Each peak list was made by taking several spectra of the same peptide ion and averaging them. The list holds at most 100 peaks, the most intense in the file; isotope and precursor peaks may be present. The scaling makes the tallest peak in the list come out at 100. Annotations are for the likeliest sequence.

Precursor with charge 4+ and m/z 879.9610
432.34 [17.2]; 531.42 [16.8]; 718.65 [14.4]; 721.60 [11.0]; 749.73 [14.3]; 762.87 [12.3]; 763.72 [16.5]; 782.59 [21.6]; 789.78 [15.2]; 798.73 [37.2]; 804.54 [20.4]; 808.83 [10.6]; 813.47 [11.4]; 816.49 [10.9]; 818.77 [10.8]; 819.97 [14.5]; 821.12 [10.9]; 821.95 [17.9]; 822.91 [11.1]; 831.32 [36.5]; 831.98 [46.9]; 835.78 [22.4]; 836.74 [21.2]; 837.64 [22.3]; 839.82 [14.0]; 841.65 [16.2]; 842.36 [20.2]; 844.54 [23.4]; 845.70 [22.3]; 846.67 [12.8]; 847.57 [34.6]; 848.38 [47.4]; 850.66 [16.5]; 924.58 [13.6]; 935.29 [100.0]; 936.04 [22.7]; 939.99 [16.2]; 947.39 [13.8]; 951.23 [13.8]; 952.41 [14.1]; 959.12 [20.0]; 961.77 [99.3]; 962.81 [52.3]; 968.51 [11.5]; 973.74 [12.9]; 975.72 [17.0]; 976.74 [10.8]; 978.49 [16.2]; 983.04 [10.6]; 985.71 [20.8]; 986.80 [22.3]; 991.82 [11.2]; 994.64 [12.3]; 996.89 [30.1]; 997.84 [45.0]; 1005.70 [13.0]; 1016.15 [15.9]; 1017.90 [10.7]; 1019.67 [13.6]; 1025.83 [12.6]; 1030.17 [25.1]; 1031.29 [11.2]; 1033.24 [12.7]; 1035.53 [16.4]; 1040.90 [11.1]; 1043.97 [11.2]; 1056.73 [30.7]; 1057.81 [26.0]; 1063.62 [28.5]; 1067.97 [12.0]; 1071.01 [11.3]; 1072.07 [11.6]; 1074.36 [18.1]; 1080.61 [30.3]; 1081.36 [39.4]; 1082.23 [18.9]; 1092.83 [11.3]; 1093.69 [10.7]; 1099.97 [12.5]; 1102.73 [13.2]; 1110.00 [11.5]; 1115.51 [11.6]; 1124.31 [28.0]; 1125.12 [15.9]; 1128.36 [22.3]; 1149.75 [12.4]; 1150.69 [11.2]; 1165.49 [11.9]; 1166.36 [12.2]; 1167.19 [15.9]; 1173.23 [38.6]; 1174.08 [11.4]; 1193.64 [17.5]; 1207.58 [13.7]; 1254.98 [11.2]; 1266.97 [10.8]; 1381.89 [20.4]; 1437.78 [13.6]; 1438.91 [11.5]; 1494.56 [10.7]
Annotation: y18(2+) 961.77; b16(2+) 798.73; y10 1056.73; y19(2+) 996.89; y10 isotope 1057.81; y9 985.71; b21(2+) 1074.36; y4 or b8(2+) 432.34; y5 531.42; b15(2+) 762.87
Assignment: KYGIDATNVGDEGGFAPNILNANEALDLLVTAIK (prob. 90%)
Modified residues: none; Elemental formula: C156H250N40O52; Matched intensity: 16%; Protein's organism: Plasmodium falciparum; Residues whose order the peaks leave open: K1-F15, P17-N21, A22-E24, L26-L29, V30-K34

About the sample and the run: Sample species: Plasmodium falciparum. The experiment used CID for fragmentation. Fragments were measured at unit resolution, so match them within 0.5 m/z.